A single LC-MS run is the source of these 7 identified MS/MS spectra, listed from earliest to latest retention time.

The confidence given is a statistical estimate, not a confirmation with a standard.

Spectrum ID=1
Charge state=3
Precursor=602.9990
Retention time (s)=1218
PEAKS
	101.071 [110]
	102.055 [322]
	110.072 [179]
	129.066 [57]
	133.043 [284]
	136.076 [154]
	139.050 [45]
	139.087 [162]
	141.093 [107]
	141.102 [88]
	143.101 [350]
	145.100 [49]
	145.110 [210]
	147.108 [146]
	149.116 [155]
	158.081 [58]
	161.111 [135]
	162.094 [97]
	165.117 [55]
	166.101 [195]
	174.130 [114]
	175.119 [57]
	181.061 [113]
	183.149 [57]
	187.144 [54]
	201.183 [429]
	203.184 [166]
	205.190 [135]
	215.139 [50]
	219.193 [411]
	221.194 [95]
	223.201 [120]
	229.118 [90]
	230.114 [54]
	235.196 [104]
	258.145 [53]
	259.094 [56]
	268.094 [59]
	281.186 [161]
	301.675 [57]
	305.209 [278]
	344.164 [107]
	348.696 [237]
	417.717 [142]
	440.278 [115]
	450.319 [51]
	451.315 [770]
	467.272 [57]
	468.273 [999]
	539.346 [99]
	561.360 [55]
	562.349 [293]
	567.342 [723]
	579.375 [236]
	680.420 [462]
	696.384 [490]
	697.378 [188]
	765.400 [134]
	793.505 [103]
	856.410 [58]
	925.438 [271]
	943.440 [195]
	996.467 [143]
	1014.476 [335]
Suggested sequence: [iTRAQ8plex]-YVEC[Carbamidomethyl]SALTQK[iTRAQ8plex] (very high)
Formula: C65[13C]14H131N19[15N]2O24S; Precursor error: -3.1 ppm; Taxon: Ctenopharyngodon idella
Interpreted peaks:
- b1, 468.27
- y1, 451.32
- b2, 567.34
- b3, 696.38
- y3, 680.42
- b6, 1014.48
- imm(E), 102.06
- y2-NH3, 562.35
- imm(C(cam)), 133.04
- whole tag, 305.21
- b5-H2O, 925.44
- y2, 579.38
- b5, 943.44
- imm(Y), 136.08
- b6-H2O, 996.47
- a1, 440.28
- imm(Q), 101.07
- y4, 793.51
- a2, 539.35
- internal VE, 229.12
- b4, 856.41
- y2-H2O, 561.36
- internal TQ, 230.11
- internal LT-CO, 187.14
- internal LT, 215.14

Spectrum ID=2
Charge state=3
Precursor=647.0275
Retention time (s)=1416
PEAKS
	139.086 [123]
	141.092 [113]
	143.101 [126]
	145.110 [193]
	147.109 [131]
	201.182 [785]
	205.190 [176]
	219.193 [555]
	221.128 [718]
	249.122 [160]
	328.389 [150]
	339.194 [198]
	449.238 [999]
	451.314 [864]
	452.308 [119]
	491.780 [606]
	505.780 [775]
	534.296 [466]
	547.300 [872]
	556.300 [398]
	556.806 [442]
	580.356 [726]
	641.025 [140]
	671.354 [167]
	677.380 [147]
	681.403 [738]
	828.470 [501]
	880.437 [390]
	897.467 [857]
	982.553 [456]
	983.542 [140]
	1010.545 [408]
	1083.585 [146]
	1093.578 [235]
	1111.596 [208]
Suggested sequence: [iTRAQ8plex]-RSEYGLTFTEK[iTRAQ8plex] (very high)
Formula: C73[13C]14H139N21[15N]2O26; Precursor error: -3.4 ppm; Taxon: Ctenopharyngodon idella
Interpreted peaks:
- b5²⁺, 449.24
- b7-H2O²⁺, 547.30
- y1, 451.31
- b5, 897.47
- b6²⁺, 505.78
- y3, 681.40
- y2, 580.36
- internal TF-CO, 221.13
- y4, 828.47
- a6, 982.55
- b7²⁺ iso1, 556.81
- b6, 1010.55
- b7²⁺, 556.30
- b5-NH3, 880.44
- b7-H2O, 1093.58
- b7, 1111.60
- b3²⁺, 339.19
- b9-H2O²⁺, 671.35
- internal TF, 249.12
- b3, 677.38
- prec-H2O³⁺, 641.03

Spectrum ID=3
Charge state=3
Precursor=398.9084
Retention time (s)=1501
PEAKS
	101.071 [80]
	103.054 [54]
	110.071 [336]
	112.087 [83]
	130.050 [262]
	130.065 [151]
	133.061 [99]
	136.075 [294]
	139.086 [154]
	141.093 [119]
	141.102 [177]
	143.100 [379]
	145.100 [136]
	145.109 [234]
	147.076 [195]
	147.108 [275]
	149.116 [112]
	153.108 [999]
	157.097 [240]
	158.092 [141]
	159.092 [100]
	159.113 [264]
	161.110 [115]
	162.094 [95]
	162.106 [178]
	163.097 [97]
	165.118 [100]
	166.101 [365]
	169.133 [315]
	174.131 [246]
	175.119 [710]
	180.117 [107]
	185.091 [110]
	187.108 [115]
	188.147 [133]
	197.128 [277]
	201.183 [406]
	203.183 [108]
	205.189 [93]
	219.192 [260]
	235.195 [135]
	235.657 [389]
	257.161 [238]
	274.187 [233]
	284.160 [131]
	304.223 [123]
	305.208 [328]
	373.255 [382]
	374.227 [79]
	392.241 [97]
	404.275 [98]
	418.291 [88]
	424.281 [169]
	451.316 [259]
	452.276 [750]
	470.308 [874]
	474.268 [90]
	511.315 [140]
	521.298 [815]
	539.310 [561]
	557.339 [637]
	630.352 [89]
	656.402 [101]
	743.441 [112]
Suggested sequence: [iTRAQ8plex]-FSVSPVVR (very high)
Formula: C48[13C]7H91N14[15N]O14; Precursor error: -3.5 ppm
Interpreted peaks:
- y4, 470.31
- b2-H2O, 521.30
- b1, 452.28
- y1, 175.12
- y5, 557.34
- b2, 539.31
- y4²⁺, 235.66
- y3, 373.26
- y2-NH3, 257.16
- y2, 274.19
- a1, 424.28
- y1-NH3, 158.09
- a2, 511.32
- internal VSP, 284.16
- y7, 743.44
- y6, 656.40
- imm(R-NH3), 112.09

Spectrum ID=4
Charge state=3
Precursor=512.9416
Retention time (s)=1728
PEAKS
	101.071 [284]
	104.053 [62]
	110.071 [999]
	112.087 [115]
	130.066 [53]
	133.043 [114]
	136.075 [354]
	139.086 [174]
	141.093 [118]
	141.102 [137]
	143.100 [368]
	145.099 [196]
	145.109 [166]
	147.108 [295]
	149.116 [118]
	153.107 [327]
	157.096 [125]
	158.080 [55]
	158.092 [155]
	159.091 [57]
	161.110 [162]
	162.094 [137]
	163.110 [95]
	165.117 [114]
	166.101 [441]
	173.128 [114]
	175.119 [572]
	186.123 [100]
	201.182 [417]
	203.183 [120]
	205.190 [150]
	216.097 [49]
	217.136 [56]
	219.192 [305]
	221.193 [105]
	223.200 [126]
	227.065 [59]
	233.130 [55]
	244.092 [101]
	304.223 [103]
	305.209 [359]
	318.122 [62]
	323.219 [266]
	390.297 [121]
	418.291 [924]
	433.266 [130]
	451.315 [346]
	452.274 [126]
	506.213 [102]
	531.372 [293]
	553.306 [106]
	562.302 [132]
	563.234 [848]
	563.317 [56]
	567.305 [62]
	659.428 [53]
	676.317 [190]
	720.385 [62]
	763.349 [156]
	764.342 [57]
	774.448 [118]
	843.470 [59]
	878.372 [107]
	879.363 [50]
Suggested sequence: [iTRAQ8plex]-ILQDSLGGNC[Carbamidomethyl]R (very high)
Formula: C56[13C]7H109N20[15N]O21S; Precursor error: -0.2 ppm
Interpreted peaks:
- b1, 418.29
- y5, 563.23
- y1, 175.12
- whole tag, 305.21
- b2, 531.37
- imm(Q), 101.07
- y6, 676.32
- y7, 763.35
- y1-NH3, 158.09
- a1, 390.30
- imm(R-NH3), 112.09
- imm(C(cam)), 133.04
- y8, 878.37
- y4, 506.21
- y2-NH3, 318.12
- b3, 659.43

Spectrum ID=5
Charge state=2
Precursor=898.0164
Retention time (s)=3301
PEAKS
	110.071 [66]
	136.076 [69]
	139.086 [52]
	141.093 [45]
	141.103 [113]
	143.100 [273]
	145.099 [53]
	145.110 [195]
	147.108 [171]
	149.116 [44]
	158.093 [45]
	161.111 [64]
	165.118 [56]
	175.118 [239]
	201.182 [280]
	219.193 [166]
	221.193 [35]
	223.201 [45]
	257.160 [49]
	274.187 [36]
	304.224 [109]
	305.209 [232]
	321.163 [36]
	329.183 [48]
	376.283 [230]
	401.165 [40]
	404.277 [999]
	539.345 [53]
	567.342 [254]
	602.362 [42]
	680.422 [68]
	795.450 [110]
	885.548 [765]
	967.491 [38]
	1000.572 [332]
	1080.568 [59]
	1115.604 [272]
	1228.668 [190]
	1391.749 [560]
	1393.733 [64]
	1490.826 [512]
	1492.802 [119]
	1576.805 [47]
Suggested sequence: [iTRAQ8plex]-VYIDDGLISLQVR (very high)
Formula: C74[13C]7H135N20[15N]O24; Precursor error: -0.6 ppm; Taxon: Ctenopharyngodon idella
Interpreted peaks:
- b1, 404.28
- y8, 885.55
- y12, 1391.75
- y9, 1000.57
- y10, 1115.60
- b2, 567.34
- y1, 175.12
- whole tag, 305.21
- a1, 376.28
- y11, 1228.67
- b4, 795.45
- imm(Y), 136.08
- b3, 680.42
- b7, 1080.57
- a2, 539.35
- y2-NH3, 257.16
- internal SLQ, 329.18
- y1-NH3, 158.09
- y5, 602.36
- internal IDDG, 401.17
- b6, 967.49
- y2, 274.19

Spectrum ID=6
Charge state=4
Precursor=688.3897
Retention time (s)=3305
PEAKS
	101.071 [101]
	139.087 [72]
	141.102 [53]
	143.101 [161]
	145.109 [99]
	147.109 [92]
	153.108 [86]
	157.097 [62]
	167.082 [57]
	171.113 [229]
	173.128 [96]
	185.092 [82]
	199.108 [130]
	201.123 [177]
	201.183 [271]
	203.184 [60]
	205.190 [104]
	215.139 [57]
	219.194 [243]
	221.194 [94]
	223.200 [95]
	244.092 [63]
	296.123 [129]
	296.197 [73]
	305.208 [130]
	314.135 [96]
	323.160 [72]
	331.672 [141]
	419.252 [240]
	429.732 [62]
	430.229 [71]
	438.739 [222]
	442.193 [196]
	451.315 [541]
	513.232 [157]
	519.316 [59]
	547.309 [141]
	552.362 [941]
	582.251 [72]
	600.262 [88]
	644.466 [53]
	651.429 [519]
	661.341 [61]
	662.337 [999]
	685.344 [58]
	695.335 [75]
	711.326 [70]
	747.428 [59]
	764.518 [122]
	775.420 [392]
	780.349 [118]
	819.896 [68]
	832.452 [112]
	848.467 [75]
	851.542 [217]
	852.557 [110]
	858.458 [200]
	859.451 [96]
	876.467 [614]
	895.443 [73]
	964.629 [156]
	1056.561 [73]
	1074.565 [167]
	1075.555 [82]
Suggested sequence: [iTRAQ8plex]-NQDLTPTPSEQASILSLVTK[iTRAQ8plex] (very high)
Formula: C106[13C]14H204N30[15N]2O40; Precursor error: -0.9 ppm; Taxon: Ctenopharyngodon idella
Interpreted peaks:
- b3, 662.34
- y2, 552.36
- b5, 876.47
- y1, 451.32
- y3, 651.43
- b4, 775.42
- b1, 419.25
- internal TP-CO, 171.11
- y5, 851.54
- b5-H2O, 858.46
- internal PSEQ, 442.19
- internal SI, 201.12
- b7, 1074.57
- y6, 964.63
- b2, 547.31
- internal TP, 199.11
- whole tag, 305.21
- internal PSE-H2O, 296.12
- y4, 764.52
- imm(Q), 101.07
- internal SI-CO, 173.13
- internal PSE, 314.14
- internal PSEQAS, 600.26
- internal PS, 185.09
- a5, 848.47
- b7-H2O, 1056.56
- internal QD, 244.09
- internal PS-CO, 157.10
- a4, 747.43
- a2, 519.32
- internal LT, 215.14
- internal PS-H2O, 167.08

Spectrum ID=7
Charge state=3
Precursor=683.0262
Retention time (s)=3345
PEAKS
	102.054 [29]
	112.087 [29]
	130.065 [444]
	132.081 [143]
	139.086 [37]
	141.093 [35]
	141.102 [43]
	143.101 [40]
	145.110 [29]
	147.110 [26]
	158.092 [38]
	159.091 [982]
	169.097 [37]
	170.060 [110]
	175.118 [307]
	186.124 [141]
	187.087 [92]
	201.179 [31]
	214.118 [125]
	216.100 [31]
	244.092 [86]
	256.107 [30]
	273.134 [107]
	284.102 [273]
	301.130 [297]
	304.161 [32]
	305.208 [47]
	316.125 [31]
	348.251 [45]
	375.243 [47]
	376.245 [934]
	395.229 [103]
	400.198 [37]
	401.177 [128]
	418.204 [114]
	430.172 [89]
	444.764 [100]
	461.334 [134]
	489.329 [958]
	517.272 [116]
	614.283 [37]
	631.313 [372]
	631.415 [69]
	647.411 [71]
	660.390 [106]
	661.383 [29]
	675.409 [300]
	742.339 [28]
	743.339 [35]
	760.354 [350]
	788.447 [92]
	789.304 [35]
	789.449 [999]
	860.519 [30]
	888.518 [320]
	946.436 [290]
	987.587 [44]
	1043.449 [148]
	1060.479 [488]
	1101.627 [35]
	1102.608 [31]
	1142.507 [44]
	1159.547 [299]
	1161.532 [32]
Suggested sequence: [iTRAQ8plex]-AIWNVVNWENVNER (very high)
Formula: C85[13C]7H139N26[15N]O26; Precursor error: -1.1 ppm; Taxon: Ctenopharyngodon idella
Interpreted peaks:
- b4, 789.45
- imm(W), 159.09
- b2, 489.33
- b1, 376.25
- y8, 1060.48
- y5, 631.31
- y6, 760.35
- b5, 888.52
- y1, 175.12
- b3, 675.41
- y9, 1159.55
- internal WN, 301.13
- y7, 946.44
- y8-NH3, 1043.45
- internal NV-CO, 186.12
- a2, 461.33
- y3-NH3, 401.18
- internal NV, 214.12
- y4, 517.27
- y3, 418.20
- internal WN-CO, 273.13
- internal NWE, 430.17
- internal EN, 244.09
- a3, 647.41
- a1, 348.25
- b6, 987.59
- y9-NH3, 1142.51
- y1-NH3, 158.09
- y3-H2O, 400.20
- y5-NH3, 614.28
- b7, 1101.63
- y6-NH3, 743.34
- y2, 304.16
- internal WE, 316.13
- a5, 860.52
- imm(E), 102.05
- imm(R-NH3), 112.09
- y6-H2O, 742.34

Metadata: The peptides result from digestion with trypsin. Source instrument: Q Exactive.